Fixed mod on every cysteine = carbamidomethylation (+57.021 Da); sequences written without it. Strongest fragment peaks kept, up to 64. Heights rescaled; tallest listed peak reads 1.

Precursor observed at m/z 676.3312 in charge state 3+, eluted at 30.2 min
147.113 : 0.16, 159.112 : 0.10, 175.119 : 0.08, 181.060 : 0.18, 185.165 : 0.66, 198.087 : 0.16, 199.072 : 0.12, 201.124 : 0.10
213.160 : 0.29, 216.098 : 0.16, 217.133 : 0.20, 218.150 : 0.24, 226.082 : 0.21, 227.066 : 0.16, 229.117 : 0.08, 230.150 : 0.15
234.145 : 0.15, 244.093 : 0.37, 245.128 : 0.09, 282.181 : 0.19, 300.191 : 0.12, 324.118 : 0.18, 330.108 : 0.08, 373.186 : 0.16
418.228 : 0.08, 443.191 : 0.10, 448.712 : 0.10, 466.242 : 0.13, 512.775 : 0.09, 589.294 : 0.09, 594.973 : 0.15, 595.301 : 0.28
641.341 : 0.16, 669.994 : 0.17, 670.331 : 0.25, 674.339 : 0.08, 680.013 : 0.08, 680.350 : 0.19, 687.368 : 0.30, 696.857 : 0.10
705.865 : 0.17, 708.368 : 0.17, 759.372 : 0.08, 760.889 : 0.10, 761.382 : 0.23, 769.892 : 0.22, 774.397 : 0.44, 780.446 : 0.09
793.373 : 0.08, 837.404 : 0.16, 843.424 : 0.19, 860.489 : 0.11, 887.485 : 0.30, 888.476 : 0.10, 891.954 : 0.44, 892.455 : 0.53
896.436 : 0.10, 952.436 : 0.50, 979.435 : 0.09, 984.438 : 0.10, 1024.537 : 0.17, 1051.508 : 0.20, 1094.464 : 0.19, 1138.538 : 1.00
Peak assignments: 147.113 y1 | 201.124 y2-NH3 | 216.098 a2 | 217.133 internal PF-CO | 218.150 y2 | 226.082 b2-H2O | 227.066 b2-NH3 | 244.093 b2 | 245.128 internal PF | 324.118 b3-NH3 | 373.186 internal PFQ | 418.228 y4 | 512.775 y10²⁺ | 594.973 y17³⁺ | 641.341 y13²⁺ | 669.994 prec-H2O³⁺ | 670.331 prec-NH3³⁺ | 687.368 y7 | 696.857 y14-H2O²⁺ | 705.865 y14²⁺ | 760.889 y15-H2O²⁺ | 761.382 y15-NH3²⁺ | 769.892 y15²⁺ | 774.397 y8 | 843.424 y16²⁺ | 887.485 y9 | 891.954 y17²⁺ | 892.455 y17²⁺+i | 984.438 b9-H2O | 1024.537 y10
Best match: QDPFQESGLHLSPTAAEAK selected as M+1
Certainty: 90%
Chemical formula: C88H136N24O31
Source protein: Na(+)/H(+) exchange regulatory cofactor NHE-RF2 (NHERF2, Q15599)
Measured neutral mass: 2025.972 Da (M+1 peak)
Stretches of unproven order: Q1-D2, S7-L9, P13-A15, A16-E17

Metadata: Sample species: Homo sapiens. Peptides were fragmented with HCD.